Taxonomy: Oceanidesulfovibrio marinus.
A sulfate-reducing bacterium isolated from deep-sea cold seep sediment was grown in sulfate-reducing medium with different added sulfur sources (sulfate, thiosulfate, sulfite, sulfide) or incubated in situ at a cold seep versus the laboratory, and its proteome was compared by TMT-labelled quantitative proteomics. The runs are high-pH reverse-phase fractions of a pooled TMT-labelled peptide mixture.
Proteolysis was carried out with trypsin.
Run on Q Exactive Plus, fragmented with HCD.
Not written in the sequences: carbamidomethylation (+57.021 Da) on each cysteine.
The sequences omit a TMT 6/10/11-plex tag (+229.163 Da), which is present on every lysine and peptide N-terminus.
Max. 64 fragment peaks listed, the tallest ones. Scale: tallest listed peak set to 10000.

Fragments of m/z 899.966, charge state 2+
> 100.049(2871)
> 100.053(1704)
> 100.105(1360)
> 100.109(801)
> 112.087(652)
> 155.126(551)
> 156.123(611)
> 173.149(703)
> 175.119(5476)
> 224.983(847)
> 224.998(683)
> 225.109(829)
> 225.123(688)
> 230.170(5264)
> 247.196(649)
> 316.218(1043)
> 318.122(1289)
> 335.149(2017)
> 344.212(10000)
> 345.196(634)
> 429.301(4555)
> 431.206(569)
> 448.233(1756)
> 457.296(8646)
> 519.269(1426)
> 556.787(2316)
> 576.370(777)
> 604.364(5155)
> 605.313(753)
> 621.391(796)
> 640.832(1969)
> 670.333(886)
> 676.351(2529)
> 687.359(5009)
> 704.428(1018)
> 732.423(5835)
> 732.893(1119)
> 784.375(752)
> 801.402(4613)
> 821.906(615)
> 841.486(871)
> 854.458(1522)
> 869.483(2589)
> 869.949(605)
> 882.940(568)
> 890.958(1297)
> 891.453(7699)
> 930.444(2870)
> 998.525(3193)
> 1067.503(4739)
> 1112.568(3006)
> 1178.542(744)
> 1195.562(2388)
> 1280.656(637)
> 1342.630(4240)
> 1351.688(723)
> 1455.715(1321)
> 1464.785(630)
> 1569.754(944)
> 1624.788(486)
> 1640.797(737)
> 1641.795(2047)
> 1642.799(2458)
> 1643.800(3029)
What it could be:
* NIFQHENPAALCR, 99%
Elemental formula: C75[13C]4H124N23[15N]O22S
Theoretical neutral mass: 1797.9147 Da
Bonds covered: 12 of 12
Species: Oceanidesulfovibrio marinus
Residues whose order the peaks leave open: none
Matched peaks: y1 (175.119), y2 (335.149), y3 (448.233), y4 (519.269), y6 (687.359), y7 (801.402), y8 (930.444), y9 (1067.503), y10 (1195.562), y11 (1342.630), y12 (1455.715), b1 (344.212), b2 (457.296), b3 (604.364), b4 (732.423), b5 (869.483), b6 (998.525), b7 (1112.568), b7 2+ (556.787), b8 2+ (605.313), b9 (1280.656), b9 2+ (640.832), b10 (1351.688), b10 2+ (676.351), b11 (1464.785), b11 2+ (732.893), y2-NH3 (318.122), y3-NH3 (431.206), y6-NH3 (670.333), y7-NH3 (784.375), y10-NH3 (1178.542), a1 (316.218), a2 (429.301), a3 (576.370), a4 (704.428), a5 (841.486), precursor-H2O 2+ (890.958), precursor-NH3 2+ (891.453), imm R-NH3 (112.087), cleaved tag (230.170)